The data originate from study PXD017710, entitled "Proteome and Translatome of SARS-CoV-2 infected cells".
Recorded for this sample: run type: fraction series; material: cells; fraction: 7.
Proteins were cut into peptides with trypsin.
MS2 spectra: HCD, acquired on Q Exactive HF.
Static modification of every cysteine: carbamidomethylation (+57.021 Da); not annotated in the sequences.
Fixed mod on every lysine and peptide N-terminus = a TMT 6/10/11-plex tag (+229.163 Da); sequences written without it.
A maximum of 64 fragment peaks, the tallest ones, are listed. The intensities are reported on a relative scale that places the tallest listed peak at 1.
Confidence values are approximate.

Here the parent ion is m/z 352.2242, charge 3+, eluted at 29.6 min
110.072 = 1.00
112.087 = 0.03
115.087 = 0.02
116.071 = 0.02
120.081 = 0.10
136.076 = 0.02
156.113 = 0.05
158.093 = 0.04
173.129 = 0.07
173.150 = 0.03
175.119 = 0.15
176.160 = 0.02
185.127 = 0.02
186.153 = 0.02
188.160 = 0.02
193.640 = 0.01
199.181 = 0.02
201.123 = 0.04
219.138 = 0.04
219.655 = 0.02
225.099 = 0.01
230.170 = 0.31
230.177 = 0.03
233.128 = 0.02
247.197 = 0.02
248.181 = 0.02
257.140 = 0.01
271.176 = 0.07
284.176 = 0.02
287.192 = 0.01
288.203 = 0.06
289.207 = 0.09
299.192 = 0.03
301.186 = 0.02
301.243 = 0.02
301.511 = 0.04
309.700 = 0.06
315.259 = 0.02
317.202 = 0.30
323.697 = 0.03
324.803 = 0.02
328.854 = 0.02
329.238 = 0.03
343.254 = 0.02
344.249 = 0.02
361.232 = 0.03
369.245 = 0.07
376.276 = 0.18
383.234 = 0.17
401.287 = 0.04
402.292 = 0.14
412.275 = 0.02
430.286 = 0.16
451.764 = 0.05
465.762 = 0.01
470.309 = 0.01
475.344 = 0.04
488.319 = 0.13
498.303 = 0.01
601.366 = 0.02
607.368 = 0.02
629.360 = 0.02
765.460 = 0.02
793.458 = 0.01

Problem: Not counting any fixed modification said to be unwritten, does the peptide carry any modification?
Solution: No, nothing to report.

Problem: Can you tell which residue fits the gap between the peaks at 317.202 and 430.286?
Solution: A gap of 113.084 fits leucine or isoleucine (L/I), residue mass 113.084.

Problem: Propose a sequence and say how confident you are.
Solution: SLHSIIR (99%)

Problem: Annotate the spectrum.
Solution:
175.119 y1
288.203 y2
401.287 y3
488.319 y4
317.202 b1
430.286 b2
284.176 b3++
158.093 y1-NH3
271.176 y2-NH3
470.309 y4-H2O
607.368 y5-H2O
412.275 b2-H2O
289.207 a1
402.292 a2
173.129 internal SI-CO
201.123 internal SI
225.099 internal HS
110.072 imm(H)
112.087 imm(R-NH3)
230.170 tag ion

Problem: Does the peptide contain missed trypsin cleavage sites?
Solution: No.

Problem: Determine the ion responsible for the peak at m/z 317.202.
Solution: Ion b1 is the peak at m/z 317.202: the first residue (S), charge 1+.

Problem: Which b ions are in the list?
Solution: b1, b2 and b3.

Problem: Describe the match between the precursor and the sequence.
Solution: With a calculated m/z of 352.2239, the error comes to +0.9 ppm.